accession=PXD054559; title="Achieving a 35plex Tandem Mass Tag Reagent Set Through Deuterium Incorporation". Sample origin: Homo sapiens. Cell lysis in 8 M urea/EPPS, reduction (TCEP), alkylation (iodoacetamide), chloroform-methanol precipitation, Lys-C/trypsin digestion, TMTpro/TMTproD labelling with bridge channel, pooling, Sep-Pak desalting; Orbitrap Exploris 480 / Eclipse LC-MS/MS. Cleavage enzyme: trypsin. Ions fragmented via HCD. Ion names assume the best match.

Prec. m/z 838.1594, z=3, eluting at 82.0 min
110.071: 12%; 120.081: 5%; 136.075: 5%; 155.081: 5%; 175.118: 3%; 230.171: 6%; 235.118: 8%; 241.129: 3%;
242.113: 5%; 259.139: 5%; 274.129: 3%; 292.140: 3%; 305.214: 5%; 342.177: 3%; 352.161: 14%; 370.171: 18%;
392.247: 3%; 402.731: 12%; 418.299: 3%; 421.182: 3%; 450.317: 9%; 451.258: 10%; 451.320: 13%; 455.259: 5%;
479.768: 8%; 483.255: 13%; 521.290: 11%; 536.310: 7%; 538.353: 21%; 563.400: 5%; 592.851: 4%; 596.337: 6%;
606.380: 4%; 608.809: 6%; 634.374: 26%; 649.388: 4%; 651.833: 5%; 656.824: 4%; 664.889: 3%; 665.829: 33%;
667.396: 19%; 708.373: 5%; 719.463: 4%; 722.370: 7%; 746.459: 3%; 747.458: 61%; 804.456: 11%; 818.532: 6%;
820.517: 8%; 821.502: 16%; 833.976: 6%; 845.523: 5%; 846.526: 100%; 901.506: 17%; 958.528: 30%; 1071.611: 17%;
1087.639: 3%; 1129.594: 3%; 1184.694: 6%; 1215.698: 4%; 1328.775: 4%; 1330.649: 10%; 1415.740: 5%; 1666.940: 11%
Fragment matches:
m/z 451.320: y1 +K(+304.21)
m/z 538.353: y2 +S
m/z 667.396: y3 +E
m/z 804.456: y4 +H
m/z 402.731: y4++
m/z 901.506: y5 +P
m/z 451.258: y5++
m/z 958.528: y6 +G
m/z 479.768: y6++
m/z 1071.611: y7 +L
m/z 536.310: y7++
m/z 1184.694: y8 +I
m/z 592.851: y8++
m/z 649.388: y9++ +L
m/z 1666.940: y13
m/z 833.976: y13++
m/z 392.247: b1 +(+304.21)-S
m/z 521.290: b2 +E
m/z 634.374: b3 +L
m/z 747.458: b4 +L
m/z 846.526: b5 +V
m/z 1087.639: b8 +PGS
m/z 1215.698: b9 +Q
m/z 1328.775: b10 +L
m/z 606.380: a3
m/z 719.463: a4
m/z 818.532: a5
m/z 155.081: internal PG
m/z 235.118: internal PH
m/z 242.113: internal PGS
m/z 292.140: internal GPH
m/z 370.171: internal PGSQ
m/z 421.182: internal GPHE
m/z 483.255: internal PGSQL
m/z 596.337: internal PGSQLI
m/z 110.071: imm. H
m/z 305.214: whole tag
Possible identities:
  (+304.21)-SELLVPGSQLILGPHESK(+304.21) [almost certain]
Modifications: a TMTpro tag on the N-terminus and a TMTpro tag on K18
Molecular formula: C101[13C]14H192N24[15N]4O33
Calculated monoisotopic mass: 2511.4558 Da
Precursor error: +0.2 ppm
Protein: Ribonucleases P/MRP protein subunit POP1 (POP1, Q99575)
Position in protein: 577-594